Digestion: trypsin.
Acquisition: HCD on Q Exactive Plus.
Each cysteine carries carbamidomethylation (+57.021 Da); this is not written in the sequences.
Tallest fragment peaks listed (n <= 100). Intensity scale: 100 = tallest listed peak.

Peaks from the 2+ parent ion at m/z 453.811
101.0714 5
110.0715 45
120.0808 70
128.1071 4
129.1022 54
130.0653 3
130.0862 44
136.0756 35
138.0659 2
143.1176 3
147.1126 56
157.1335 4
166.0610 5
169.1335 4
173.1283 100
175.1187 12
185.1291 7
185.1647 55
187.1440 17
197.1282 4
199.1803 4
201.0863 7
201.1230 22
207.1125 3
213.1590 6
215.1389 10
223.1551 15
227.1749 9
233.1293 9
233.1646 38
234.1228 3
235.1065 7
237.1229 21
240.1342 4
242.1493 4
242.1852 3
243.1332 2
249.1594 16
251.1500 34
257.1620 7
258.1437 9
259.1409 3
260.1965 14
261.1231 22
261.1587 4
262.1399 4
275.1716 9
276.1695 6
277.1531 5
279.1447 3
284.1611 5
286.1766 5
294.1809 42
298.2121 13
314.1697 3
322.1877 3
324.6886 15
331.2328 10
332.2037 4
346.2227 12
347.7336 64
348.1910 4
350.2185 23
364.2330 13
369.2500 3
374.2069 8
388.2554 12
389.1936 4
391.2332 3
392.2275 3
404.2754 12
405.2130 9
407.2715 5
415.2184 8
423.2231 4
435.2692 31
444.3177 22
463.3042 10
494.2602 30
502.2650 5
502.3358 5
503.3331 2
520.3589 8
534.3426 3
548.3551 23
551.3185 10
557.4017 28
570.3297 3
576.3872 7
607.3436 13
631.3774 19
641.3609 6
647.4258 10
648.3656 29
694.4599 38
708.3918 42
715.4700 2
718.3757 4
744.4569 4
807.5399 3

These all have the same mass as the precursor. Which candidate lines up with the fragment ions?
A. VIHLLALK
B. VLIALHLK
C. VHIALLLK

Option: A; peptide: VIHLLALK.

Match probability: 99%
Peak labels: 347.7336: y6++ | 147.1126: y1+ | 185.1647: a2+ | 129.1022: y1-H2O+ | 110.0715: imm. H | 130.0862: y1-NH3+ | 694.4599: y6+ | 435.2692: int(HLLA) | 557.4017: y5+ | 350.2185: b3+ | 444.3177: y4+ | 260.1965: y2+ | 364.2330: int(IHL) | 298.2121: int(LLA) | 404.2754: y7++ | 647.4258: b6+ | 463.3042: b4+ | 331.2328: y3+ | 576.3872: b5+ | 213.1590: b2+ | 332.2037: b3-H2O+ | 807.5399: y7+ | 242.1852: y2-H2O+